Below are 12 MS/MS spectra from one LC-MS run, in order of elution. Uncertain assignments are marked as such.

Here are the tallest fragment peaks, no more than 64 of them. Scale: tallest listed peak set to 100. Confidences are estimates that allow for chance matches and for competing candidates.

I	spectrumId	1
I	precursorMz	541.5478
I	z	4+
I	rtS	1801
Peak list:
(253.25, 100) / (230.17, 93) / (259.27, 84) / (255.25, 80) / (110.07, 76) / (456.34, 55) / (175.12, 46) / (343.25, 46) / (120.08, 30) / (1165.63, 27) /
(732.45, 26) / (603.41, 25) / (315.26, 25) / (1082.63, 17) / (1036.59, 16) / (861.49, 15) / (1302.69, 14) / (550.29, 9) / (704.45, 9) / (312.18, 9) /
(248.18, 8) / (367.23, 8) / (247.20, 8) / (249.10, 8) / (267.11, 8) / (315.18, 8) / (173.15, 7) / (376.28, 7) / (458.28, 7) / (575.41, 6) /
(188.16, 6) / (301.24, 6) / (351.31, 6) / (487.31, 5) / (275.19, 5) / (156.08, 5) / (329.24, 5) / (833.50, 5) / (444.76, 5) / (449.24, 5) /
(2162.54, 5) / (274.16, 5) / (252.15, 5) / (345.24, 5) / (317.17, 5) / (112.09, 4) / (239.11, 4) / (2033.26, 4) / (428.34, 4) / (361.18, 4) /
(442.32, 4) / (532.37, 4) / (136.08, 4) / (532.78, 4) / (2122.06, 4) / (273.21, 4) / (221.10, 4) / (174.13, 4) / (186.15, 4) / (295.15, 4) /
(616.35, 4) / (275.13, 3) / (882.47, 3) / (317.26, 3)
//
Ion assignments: y1 +R at 175.12 | y2 +H at 312.18 | y3 +H at 449.24 | y4 +T at 550.29 | y6 +K[+229.1629]E at 1036.59 | y7 +E at 1165.63 | y8 +H at 1302.69 | b1 +[+229.1629]-I at 343.25 | b2 +L at 456.34 | b3 +F at 603.41 | b4 +E at 732.45 | b5 +E at 861.49 | y2-NH3 at 295.15 | a1 at 315.26 | a2 at 428.34 | a3 at 575.41 | a4 at 704.45 | a5 at 833.50 | int TH-H2O at 221.10 | int TH at 239.11 | int EH-H2O at 249.10 | int EH at 267.11 | int HH at 275.13 | int EK[+229.1629] at 487.31 | int EK[+229.1629]E at 616.35 | imm. H at 110.07 | imm. R-NH3 at 112.09 | imm. F at 120.08 | intact tag at 230.17
Rank 1: [+229.1629]-ILFEEHEK[+229.1629]ETHHR, probability 0.75; or other, probability 0.25

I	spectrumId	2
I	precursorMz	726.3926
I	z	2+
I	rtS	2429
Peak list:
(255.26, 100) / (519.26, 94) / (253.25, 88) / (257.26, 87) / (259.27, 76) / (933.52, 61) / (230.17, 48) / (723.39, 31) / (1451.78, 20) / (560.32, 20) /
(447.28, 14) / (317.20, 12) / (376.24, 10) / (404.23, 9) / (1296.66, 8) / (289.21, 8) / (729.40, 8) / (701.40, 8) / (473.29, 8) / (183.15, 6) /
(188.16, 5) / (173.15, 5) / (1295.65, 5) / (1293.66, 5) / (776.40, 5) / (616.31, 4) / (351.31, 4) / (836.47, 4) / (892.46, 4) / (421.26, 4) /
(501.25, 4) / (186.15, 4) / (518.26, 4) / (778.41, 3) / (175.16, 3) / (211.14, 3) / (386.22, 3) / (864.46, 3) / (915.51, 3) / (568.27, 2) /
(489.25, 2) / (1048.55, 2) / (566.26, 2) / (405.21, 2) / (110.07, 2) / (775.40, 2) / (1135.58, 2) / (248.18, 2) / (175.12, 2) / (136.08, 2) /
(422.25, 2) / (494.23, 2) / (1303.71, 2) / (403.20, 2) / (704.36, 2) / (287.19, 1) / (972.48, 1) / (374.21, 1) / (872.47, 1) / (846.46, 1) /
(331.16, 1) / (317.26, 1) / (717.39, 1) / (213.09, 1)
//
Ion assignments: y2 +N[-17.0265]K[+229.1629] at 473.29 | y3 +S at 560.32 | y4 +Y at 723.39 | y5 +I at 836.47 | y6 +P at 933.52 | y7 +D at 1048.55 | y8 +S at 1135.58 | b1 +[+229.1629]-S at 317.20 | b2 +S at 404.23 | b3 +D at 519.26 | b4 +P at 616.31 | b5 +I at 729.40 | b6 +Y at 892.46 | y6-H2O at 915.51 | b2-H2O at 386.22 | b3-H2O at 501.25 | a1 at 289.21 | a2 at 376.24 | a5 at 701.40 | a6 at 864.46 | precursor-H2O^2 at 717.39 | precursor at 1451.78 | int PIY at 374.21 | imm. Y at 136.08 | intact tag at 230.17
Rank 1: [+229.1629]-SSDPIYSN[-17.0265]K[+229.1629], probability 0.75; or other, probability 0.25

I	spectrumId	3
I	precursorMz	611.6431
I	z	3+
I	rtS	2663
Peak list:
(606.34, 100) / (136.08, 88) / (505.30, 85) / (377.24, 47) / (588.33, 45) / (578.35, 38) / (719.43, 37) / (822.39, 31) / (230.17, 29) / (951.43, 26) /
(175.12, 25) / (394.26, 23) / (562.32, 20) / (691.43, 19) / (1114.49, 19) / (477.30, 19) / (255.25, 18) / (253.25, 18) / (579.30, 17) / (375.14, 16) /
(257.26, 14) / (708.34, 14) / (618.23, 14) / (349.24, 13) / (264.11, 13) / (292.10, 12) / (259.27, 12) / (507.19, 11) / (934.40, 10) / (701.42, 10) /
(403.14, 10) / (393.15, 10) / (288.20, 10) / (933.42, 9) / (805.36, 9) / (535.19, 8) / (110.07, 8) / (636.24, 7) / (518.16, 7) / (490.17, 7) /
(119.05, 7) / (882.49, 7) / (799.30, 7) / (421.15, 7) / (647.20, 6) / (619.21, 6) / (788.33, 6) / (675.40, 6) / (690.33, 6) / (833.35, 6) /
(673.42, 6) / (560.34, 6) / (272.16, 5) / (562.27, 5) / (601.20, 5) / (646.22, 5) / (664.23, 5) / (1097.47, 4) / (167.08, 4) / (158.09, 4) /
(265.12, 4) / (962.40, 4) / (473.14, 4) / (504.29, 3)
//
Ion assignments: y1 +R at 175.12 | y2 +I at 288.20 | y5 +N[-17.0265]GH at 579.30 | y6 +E at 708.34 | y7 +N at 822.39 | y8 +E at 951.43 | y9 +Y at 1114.49 | b1 +[+229.1629]-F at 377.24 | b2 +Q at 505.30 | b3 +T at 606.34 | b4 +L at 719.43 | b5 +Y at 882.49 | y1-NH3 at 158.09 | y5-NH3 at 562.27 | y6-H2O at 690.33 | y7-NH3 at 805.36 | y8-H2O at 933.42 | y8-NH3 at 934.40 | y9-NH3 at 1097.47 | b3-H2O at 588.33 | b4-H2O at 701.42 | a1 at 349.24 | a2 at 477.30 | a3 at 578.35 | a4 at 691.43 | int N[-17.0265]GH at 292.10 | int EN[-17.0265]GH at 421.15 | imm. H at 110.07 | imm. Y at 136.08 | intact tag at 230.17
Rank 1: [+229.1629]-FQTLYENEN[-17.0265]GHIR, probability 0.70; or other, probability 0.30

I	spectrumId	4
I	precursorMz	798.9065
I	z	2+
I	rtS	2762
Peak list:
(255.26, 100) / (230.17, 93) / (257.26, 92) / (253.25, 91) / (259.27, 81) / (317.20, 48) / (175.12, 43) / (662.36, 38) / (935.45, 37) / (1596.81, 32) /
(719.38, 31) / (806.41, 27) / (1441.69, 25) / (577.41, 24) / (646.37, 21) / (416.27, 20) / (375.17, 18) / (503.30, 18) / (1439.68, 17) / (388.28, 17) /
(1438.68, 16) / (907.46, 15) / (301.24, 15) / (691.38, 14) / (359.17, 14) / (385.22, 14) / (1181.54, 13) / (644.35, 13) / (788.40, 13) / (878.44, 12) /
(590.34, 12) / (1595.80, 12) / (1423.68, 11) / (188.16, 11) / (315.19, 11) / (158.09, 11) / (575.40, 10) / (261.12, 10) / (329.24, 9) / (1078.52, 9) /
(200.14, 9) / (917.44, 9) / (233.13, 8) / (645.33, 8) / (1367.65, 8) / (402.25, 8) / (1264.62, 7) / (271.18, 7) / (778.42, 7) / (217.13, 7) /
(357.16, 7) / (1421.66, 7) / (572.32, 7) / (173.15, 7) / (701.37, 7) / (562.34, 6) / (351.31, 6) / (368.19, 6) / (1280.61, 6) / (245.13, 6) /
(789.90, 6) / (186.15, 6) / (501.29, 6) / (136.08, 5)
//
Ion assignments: y1 +R at 175.12 | y3 +NL at 402.25 | y5 +P[+15.9949]F at 662.36 | y7 +SE at 878.44 | y10 +SSE at 1181.54 | y11 +V at 1280.61 | b1 +[+229.1629]-S at 317.20 | b2 +V at 416.27 | b3 +S at 503.30 | b4 +S at 590.34 | b5 +E at 719.38 | b6 +S at 806.41 | b7 +E at 935.45 | y1-NH3 at 158.09 | y2-NH3 at 271.18 | y3-NH3 at 385.22 | y5-NH3 at 645.33 | b4-H2O at 572.32 | b5-H2O at 701.37 | b6-H2O at 788.40 | b7-H2O at 917.44 | a2 at 388.28 | a4 at 562.34 | a5 at 691.38 | a6 at 778.42 | a7 at 907.46 | precursor-H2O^2 at 789.90 | precursor at 1596.81 | int P[+15.9949]FN at 375.17 | intact tag at 230.17
Rank 1: [+229.1629]-SVSSESEP[+15.9949]FNLR, probability 0.75; or other, probability 0.25

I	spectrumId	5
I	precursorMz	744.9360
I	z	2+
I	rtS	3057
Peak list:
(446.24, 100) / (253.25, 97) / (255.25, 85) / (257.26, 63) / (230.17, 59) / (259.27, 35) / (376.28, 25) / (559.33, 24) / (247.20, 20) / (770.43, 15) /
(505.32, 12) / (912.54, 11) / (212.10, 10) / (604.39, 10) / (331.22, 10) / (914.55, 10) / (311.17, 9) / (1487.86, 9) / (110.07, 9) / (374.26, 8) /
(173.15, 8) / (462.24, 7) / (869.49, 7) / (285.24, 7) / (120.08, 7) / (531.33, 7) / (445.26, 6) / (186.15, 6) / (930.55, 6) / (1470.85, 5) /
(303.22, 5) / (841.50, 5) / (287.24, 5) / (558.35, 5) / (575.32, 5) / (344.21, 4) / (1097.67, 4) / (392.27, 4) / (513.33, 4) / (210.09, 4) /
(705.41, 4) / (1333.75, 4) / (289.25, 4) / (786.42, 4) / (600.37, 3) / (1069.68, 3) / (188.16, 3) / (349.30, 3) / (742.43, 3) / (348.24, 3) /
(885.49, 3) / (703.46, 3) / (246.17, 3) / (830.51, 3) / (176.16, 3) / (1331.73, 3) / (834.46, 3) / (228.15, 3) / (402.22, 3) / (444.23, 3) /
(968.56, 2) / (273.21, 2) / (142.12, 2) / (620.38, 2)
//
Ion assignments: y1 +K[+229.1629] at 376.28 | y2 +E at 505.32 | y3 +V at 604.39 | y4 +V at 703.46 | y6 +P[+15.9949]N at 930.55 | b1 +[+229.1629]-T at 331.22 | b2 +D at 446.24 | b3 +L at 559.33 | b5 +P[+15.9949]N at 786.42 | b6 +V at 885.49 | y6-H2O at 912.54 | a1 at 303.22 | a3 at 531.33 | intact tag at 230.17
Rank 1: [+229.1629]-TDLP[+15.9949]NVVEK[+229.1629], probability 0.70; or other, probability 0.30

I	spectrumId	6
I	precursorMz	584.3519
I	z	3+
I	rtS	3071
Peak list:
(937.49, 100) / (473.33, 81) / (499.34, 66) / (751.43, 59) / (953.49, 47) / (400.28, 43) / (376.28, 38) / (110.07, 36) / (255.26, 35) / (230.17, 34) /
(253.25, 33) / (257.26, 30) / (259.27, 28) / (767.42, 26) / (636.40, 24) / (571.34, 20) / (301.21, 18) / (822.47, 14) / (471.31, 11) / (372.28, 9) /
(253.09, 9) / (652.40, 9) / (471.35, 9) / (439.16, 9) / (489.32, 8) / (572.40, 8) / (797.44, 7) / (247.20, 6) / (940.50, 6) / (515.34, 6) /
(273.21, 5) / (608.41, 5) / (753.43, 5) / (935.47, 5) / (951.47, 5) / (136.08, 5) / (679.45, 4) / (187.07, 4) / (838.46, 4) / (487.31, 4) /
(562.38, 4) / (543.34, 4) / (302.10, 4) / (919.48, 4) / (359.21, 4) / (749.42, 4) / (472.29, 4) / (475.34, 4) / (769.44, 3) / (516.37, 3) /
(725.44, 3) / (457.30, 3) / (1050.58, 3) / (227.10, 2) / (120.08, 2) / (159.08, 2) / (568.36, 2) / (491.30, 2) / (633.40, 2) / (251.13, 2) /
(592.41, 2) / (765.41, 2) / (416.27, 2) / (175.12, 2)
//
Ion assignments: y1 +K[+229.1629] at 376.28 | y2 +P at 473.33 | y3 +V at 572.40 | y6^2 +DLI at 457.30 | b1 +[+229.1629]-A at 301.21 | b2 +V at 400.28 | b3 +V at 499.34 | b4 +H[+15.9949] at 652.40 | b5 +D at 767.42 | b6 +A at 838.46 | b7 +D at 953.49 | b5-H2O at 749.42 | b7-H2O at 935.47 | a1 at 273.21 | a2 at 372.28 | a3 at 471.35 | int DA-CO at 159.08 | int DA at 187.07 | int DAD at 302.10 | imm. H at 110.07 | intact tag at 230.17
Rank 1: [+229.1629]-AVVH[+15.9949]DADLIVPK[+229.1629], probability 0.45; or [+229.1629]-AVVHDADLIVP[+15.9949]K[+229.1629], probability 0.05; or other, probability 0.50

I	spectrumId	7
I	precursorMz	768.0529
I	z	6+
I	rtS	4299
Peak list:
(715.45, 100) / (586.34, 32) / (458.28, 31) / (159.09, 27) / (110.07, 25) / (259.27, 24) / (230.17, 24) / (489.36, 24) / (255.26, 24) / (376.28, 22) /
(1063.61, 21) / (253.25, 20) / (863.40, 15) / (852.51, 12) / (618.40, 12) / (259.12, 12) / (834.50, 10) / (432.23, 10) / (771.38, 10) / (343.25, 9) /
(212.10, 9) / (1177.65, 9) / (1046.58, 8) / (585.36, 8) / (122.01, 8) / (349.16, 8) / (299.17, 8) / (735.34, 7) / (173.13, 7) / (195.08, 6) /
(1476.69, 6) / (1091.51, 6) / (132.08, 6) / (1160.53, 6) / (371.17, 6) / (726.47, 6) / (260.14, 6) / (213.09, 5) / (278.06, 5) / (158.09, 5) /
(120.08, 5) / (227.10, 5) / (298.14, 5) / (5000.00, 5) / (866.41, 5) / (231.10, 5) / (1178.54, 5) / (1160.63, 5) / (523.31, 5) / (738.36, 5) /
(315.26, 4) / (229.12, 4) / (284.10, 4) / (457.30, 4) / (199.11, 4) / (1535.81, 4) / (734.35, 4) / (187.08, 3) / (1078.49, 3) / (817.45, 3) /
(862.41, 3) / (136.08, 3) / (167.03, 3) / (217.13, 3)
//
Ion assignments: y1 +K[+229.1629] at 376.28 | y2 +L at 489.36 | y3 +E at 618.40 | y4 +P at 715.45 | y5 +H at 852.51 | y7 +PN at 1063.61 | y8 +N at 1177.65 | b1 +[+229.1629]-L at 343.25 | b2 +N[+0.9840] at 458.28 | b3 +Q at 586.34 | b4 +C[+45.9877] at 735.34 | b5 +Q at 863.40 | b7 +LD at 1091.51 | b8 +S at 1178.54 | b11 +INA at 1476.69 | y5-H2O at 834.50 | y7-NH3 at 1046.58 | y7-H2O^2 at 523.31 | y8-NH3 at 1160.63 | b8-H2O at 1160.53 | a1 at 315.26 | int EP-CO at 199.11 | int NP at 212.10 | int PD at 213.09 | int EP at 227.10 | int LD at 229.12 | int TE at 231.10 | int QC[+45.9877] at 278.06 | int INA at 299.17 | int PNH at 349.16 | int PDHRVE at 734.35 | imm. H at 110.07 | imm. W at 159.09 | intact tag at 230.17
Rank 1: [+229.1629]-LN[+0.9840]QC[+45.9877]QLDSINALEPDHRVESEAGLTETWNPNHPELK[+229.1629], probability 0.80; or [+229.1629]-LNQ[+0.9840]C[+45.9877]QLDSINALEPDHRVESEAGLTETWNPNHPELK[+229.1629], probability 0.05; or other, probability 0.15

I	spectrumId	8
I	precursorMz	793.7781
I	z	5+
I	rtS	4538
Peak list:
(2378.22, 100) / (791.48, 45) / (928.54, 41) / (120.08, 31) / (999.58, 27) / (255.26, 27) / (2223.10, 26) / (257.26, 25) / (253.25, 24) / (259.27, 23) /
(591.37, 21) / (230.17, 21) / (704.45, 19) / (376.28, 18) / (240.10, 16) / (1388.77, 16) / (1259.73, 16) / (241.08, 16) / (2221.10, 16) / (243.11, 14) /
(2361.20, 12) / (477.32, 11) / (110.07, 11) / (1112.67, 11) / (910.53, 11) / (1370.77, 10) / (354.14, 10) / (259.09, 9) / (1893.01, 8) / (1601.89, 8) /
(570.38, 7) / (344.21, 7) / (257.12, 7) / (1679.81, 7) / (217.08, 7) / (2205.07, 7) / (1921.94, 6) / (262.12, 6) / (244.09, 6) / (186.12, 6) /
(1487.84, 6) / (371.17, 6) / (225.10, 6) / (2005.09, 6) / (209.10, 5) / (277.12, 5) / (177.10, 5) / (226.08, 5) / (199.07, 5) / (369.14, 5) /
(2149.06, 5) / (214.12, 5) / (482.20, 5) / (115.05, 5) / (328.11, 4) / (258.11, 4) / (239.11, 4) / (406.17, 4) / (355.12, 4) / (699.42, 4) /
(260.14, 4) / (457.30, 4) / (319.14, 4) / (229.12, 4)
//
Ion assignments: y1 +K[+229.1629] at 376.28 | y2 +T at 477.32 | y3 +N at 591.37 | y4 +L at 704.45 | y5 +S at 791.48 | y6 +H at 928.54 | y7 +A at 999.58 | y8 +L at 1112.67 | y9 +F at 1259.73 | y10 +E at 1388.77 | y11 +V at 1487.84 | y12 +N at 1601.89 | y15 +SGF at 1893.01 | b2 +GG at 115.05 | b3 +Q at 243.11 | b4 +Q at 371.17 | y4-NH3^2 at 344.21 | y6-H2O at 910.53 | y10-H2O at 1370.77 | b3-H2O at 225.10 | b3-NH3 at 226.08 | b4-NH3 at 354.14 | b5-NH3 at 482.20 | int NV-CO at 186.12 | int ES-H2O at 199.07 | int AH at 209.10 | int NV at 214.12 | int ES at 217.08 | int VE at 229.12 | int QE-H2O at 240.10 | int EE-H2O at 241.08 | int NE at 244.09 | int QQ at 257.12 | int QE at 258.11 | int EE at 259.09 | int FN at 262.12 | int EF at 277.12 | int GFN at 319.14 | int SGFN at 406.17 | imm. H at 110.07 | imm. F at 120.08 | intact tag at 230.17
Rank 1: GGQQQEEESEEQNEGNSVLSGFNVEFLAHSLNTK[+229.1629], probability 0.90
Molecular formula: C164[13C]4H259N46[15N]O64 | Intensity explained: 61% | Backbone bonds with an ion: 16 of 33

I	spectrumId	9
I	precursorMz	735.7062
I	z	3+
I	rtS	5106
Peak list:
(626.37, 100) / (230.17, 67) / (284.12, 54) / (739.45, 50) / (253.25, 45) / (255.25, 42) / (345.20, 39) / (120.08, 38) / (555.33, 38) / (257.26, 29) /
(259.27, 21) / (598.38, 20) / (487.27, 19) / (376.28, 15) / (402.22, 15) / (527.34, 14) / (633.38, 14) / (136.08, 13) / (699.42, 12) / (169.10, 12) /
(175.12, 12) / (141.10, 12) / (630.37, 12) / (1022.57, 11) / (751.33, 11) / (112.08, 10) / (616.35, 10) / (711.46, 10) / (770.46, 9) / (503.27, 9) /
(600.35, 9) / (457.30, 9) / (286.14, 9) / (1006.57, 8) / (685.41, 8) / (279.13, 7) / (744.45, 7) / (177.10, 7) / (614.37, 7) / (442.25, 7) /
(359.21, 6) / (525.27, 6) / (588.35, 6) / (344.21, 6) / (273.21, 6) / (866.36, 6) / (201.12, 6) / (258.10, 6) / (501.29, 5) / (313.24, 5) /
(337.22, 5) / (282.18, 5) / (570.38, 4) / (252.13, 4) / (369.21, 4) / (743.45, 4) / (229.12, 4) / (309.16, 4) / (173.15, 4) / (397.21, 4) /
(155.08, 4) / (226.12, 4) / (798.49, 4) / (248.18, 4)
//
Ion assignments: y1 +K[+229.1629] at 376.28 | y2 +C[+45.9877] at 525.27 | y4 +ED[-18.0106] at 751.33 | y5 +D at 866.36 | b1 +[+229.1629]-D at 345.20 | b2 +P at 442.25 | b3 +L at 555.33 | b4 +A at 626.37 | b5 +I at 739.45 | b8 +PAD at 1022.57 | a3 at 527.34 | a4 at 598.38 | a5 at 711.46 | int PLA at 282.18 | int PAD at 284.12 | int DLG at 286.14 | int IPAD at 397.21 | imm. F at 120.08 | intact tag at 230.17
Rank 1: [+229.1629]-DPLAIPADLGFDED[-18.0106]C[+45.9877]K[+229.1629], probability 0.20; or [+229.1629]-DPLAIPADLGFD[-18.0106]EDC[+45.9877]K[+229.1629], probability 0.10; or [+229.1629]-DPLAIPADLGFDE[-18.0106]DC[+45.9877]K[+229.1629], probability 0.10; or other, probability 0.60

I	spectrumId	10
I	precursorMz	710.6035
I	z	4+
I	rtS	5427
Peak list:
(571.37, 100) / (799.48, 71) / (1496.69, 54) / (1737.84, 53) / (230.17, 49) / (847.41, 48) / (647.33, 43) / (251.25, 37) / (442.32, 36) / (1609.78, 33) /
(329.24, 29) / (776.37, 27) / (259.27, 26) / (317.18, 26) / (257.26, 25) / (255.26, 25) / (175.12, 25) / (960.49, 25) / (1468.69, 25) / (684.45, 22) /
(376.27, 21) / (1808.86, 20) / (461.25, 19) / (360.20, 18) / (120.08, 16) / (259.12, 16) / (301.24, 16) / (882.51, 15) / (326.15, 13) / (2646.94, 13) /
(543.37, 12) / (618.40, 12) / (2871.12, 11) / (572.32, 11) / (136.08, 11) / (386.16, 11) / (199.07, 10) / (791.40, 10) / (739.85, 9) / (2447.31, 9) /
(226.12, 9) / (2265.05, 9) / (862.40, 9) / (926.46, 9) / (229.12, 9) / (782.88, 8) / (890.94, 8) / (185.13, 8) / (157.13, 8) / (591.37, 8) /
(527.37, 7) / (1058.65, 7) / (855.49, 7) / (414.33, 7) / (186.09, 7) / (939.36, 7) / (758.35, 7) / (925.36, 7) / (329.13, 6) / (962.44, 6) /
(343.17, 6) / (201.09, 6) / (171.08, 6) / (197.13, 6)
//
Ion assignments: y1 +R at 175.12 | y3 +GQ at 360.20 | y4 +T at 461.25 | y5 +W at 647.33 | y6 +E at 776.37 | y7 +A at 847.41 | y8 +L at 960.49 | y16^2 at 862.40 | b1 +[+229.1629]-V at 329.24 | b2 +L at 442.32 | b3 +E at 571.37 | b4 +L at 684.45 | b5 +D at 799.48 | b12 at 1496.69 | b13 +I at 1609.78 | b14 +Q at 1737.84 | b15 +A at 1808.86 | y3-NH3 at 343.17 | b6-H2O at 882.51 | a1 at 301.24 | a2 at 414.33 | a3 at 543.37 | a12 at 1468.69 | int AL-CO at 157.13 | int AL at 185.13 | int GQ at 186.09 | int AE at 201.09 | int LD at 229.12 | intact tag at 230.17
Rank 1: [+229.1629]-VLELDTESDGGEIQAALAEWTGQR + a sodium ion in place of a proton (+21.982 Da) (site open), probability 0.90

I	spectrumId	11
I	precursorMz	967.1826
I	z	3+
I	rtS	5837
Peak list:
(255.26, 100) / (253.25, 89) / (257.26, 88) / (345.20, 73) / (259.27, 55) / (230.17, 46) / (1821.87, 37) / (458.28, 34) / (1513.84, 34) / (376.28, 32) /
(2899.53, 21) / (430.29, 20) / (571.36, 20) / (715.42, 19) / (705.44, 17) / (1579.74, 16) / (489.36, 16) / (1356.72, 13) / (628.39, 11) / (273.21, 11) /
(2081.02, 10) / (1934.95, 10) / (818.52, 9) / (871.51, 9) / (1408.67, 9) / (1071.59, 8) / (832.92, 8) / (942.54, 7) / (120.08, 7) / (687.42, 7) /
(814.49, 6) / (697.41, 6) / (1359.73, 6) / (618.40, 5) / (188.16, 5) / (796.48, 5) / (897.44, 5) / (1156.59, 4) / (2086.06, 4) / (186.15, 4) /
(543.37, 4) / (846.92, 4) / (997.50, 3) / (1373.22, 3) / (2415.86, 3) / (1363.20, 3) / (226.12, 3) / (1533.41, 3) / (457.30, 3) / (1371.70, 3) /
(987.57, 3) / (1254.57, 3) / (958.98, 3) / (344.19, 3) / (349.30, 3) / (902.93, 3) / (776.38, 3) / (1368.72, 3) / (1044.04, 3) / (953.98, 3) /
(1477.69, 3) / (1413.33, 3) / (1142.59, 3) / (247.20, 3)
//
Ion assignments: y1 +K[+229.1629] at 376.28 | y2 +I at 489.36 | y3 +E at 618.40 | y4 +S at 705.44 | y5 +L at 818.52 | y17 at 2086.06 | b1 +[+229.1629]-D at 345.20 | b2 +I at 458.28 | b3 +L at 571.36 | b4 +G at 628.39 | b5 +S at 715.42 | b6 +V at 814.49 | b7 +G at 871.51 | b8 +A at 942.54 | b9 +E at 1071.59 | b12 +AED[+21.9819] at 1408.67 | b14 +GN at 1579.74 | b16 +IE at 1821.87 | b17 +L at 1934.95 | y4-H2O at 687.42 | b5-H2O at 697.41 | b6-H2O at 796.48 | a2 at 430.29 | a3 at 543.37 | precursor at 2899.53 | imm. F at 120.08 | intact tag at 230.17
Rank 1: [+229.1629]-DILGSVGAEAEDGNIELFLSEIK[+229.1629], carrying a sodium ion in place of a proton (+21.982 Da) at an undetermined site, probability 0.90

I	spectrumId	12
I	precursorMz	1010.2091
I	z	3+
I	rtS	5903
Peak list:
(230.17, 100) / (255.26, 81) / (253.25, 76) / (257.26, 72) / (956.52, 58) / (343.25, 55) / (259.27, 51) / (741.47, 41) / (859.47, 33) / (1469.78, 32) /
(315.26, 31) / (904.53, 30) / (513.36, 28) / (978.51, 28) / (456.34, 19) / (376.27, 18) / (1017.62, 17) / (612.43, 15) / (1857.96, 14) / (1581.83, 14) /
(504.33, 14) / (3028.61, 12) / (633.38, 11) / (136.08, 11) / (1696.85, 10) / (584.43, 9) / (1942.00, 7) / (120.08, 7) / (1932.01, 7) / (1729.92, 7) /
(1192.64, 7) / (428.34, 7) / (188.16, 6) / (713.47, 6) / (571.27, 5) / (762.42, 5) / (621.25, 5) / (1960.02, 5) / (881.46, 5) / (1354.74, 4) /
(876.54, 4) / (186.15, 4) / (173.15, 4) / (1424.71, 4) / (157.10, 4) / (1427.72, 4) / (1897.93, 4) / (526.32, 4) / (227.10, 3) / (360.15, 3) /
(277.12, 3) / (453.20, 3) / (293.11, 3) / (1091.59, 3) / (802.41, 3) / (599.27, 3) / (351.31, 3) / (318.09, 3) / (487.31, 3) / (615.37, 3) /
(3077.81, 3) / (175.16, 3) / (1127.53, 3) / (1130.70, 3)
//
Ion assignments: y1 +K[+229.1629] at 376.27 | y2 +Q at 504.33 | y3 +E at 633.38 | y5 +PE[+21.9819] at 881.46 | y6 +P at 978.51 | y7 +L at 1091.59 | y8 +T at 1192.64 | y11 +IFE at 1581.83 | y12 +D at 1696.85 | b1 +[+229.1629]-L at 343.25 | b2 +I at 456.34 | b3 +G at 513.36 | b4 +V at 612.43 | b5 +E at 741.47 | b6 +Y at 904.53 | b7 +I at 1017.62 | b8 +I at 1130.70 | y2-NH3 at 487.31 | y3-H2O at 615.37 | a1 at 315.26 | a2 at 428.34 | a4 at 584.43 | a5 at 713.47 | a6 at 876.54 | precursor at 3028.61 | int SDD at 318.09 | imm. F at 120.08 | imm. Y at 136.08 | intact tag at 230.17
Rank 1: [+229.1629]-LIGVEYIISDDIFETLPPEEQK[+229.1629] with a sodium ion in place of a proton (+21.982 Da) (unlocalised), probability 0.90

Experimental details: The sample was obtained from Lathyrus oleraceus subsp. oleraceus. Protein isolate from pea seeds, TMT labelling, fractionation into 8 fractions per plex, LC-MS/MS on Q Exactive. The proteins were cleaved with trypsin. Note that the instrument was Q Exactive.